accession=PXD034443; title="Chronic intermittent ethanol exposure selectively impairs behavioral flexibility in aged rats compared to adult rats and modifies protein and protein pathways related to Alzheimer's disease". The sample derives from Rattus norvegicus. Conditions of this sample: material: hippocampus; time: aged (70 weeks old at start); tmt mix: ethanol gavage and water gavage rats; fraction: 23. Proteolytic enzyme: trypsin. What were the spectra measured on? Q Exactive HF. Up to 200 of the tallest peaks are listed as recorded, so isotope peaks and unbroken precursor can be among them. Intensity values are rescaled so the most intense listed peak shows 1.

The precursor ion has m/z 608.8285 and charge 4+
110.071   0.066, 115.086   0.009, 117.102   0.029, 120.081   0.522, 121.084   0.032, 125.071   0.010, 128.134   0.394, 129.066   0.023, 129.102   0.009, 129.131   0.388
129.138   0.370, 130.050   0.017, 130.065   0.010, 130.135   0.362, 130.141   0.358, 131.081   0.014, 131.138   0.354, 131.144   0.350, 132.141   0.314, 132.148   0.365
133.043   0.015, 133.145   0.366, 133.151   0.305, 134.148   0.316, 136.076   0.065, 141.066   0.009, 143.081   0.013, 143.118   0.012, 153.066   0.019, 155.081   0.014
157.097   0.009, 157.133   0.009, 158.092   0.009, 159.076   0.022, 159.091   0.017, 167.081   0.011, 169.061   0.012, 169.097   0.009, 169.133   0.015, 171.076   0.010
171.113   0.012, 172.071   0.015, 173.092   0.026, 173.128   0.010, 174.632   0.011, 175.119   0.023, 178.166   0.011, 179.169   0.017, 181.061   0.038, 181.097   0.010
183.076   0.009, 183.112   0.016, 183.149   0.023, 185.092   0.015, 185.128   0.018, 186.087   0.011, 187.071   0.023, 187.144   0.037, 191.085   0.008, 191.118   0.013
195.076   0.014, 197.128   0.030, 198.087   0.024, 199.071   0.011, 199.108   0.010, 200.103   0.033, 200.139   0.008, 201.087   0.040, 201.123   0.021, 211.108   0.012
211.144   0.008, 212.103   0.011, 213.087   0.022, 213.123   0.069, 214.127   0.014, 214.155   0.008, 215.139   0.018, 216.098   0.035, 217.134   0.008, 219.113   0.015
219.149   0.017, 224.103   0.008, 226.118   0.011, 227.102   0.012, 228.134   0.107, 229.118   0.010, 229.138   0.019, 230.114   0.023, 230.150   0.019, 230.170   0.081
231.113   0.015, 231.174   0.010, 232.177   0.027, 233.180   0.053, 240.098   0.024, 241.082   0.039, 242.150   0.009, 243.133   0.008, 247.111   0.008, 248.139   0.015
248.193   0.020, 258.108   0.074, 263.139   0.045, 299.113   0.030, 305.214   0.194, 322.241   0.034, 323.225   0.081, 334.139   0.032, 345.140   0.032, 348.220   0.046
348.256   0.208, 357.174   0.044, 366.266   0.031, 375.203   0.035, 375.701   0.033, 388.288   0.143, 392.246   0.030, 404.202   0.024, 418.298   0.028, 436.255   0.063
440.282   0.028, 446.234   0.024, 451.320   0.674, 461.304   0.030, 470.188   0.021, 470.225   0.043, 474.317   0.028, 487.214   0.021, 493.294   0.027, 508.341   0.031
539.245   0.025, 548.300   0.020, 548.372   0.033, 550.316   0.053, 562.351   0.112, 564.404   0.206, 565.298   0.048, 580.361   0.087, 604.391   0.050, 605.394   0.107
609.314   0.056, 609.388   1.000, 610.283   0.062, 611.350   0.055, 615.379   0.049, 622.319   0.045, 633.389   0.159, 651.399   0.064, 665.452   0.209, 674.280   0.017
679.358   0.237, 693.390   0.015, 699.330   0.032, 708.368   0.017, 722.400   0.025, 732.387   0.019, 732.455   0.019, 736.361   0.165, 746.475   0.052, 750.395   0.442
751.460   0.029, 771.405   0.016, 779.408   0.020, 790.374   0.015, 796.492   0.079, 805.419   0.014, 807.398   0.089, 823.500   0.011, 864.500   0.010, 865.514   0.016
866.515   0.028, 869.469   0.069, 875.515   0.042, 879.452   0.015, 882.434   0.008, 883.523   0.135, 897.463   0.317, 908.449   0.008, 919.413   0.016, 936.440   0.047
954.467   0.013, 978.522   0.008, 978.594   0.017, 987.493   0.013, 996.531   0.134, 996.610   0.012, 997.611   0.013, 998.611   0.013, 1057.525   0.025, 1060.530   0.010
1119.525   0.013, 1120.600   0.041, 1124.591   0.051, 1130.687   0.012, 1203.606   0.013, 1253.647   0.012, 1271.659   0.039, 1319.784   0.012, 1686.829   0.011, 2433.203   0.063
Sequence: no peptide assigned
Measured neutral mass: 2431.285 Da